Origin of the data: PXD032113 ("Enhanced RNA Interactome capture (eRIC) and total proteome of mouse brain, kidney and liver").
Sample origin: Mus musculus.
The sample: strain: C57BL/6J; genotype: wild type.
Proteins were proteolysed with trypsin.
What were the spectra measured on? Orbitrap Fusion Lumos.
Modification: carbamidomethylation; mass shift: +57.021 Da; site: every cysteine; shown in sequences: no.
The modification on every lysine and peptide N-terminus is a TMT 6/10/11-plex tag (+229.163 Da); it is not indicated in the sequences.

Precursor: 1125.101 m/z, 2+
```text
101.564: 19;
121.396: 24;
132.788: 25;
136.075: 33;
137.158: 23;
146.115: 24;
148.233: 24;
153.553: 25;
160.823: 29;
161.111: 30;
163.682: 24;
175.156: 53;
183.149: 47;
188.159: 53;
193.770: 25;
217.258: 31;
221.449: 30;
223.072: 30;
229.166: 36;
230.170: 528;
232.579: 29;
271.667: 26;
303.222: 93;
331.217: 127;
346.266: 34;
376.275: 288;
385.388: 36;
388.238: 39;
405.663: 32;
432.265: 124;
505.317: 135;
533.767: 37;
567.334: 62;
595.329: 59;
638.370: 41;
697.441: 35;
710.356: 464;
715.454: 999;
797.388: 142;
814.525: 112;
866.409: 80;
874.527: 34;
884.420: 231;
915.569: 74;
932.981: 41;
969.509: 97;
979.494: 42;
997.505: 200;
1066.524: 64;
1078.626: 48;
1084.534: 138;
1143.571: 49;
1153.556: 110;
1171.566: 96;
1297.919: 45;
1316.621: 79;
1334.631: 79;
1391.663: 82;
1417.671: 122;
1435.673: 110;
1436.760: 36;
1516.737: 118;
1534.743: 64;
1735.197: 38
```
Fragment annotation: [(376.275, "y1 +K"), (505.317, "y2 +E"), (715.454, "y4 +PL"), (814.525, "y5 +V"), (915.569, "y6 +T"), (1078.626, "y7 +Y"), (331.217, "b1 +T"), (432.265, "b2 +T"), (595.329, "b3 +Y"), (710.356, "b4 +D"), (797.388, "b5 +S"), (884.420, "b6 +S"), (997.505, "b7 +L"), (1084.534, "b8 +S"), (1171.566, "b9 +S"), (1334.631, "b10 +Y"), (1435.673, "b11 +T"), (1534.743, "b12 +V"), (697.441, "y4-H2O"), (866.409, "b6-H2O"), (979.494, "b7-H2O"), (1066.524, "b8-H2O"), (1153.556, "b9-H2O"), (1316.621, "b10-H2O"), (1417.671, "b11-H2O"), (1516.737, "b12-H2O"), (303.222, "a1"), (567.334, "a3"), (969.509, "a7"), (1143.571, "a9"), (136.075, "imm. Y"), (230.170, "whole tag")]
Proposed peptide: TTYDSSLSSYTVPLEK
Match confidence: 0.99
Modified residues: only the fixed ones; Formula: C95[13C]8H163N19[15N]2O34; Theoretical neutral mass: 2248.1880 Da; Bonds covered: 14 of 15; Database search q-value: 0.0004; From protein: Ataxin-2-like protein (Atxn2l, Q7TQH0); Protein positions: 266-281; Observed mass: 2248.187 Da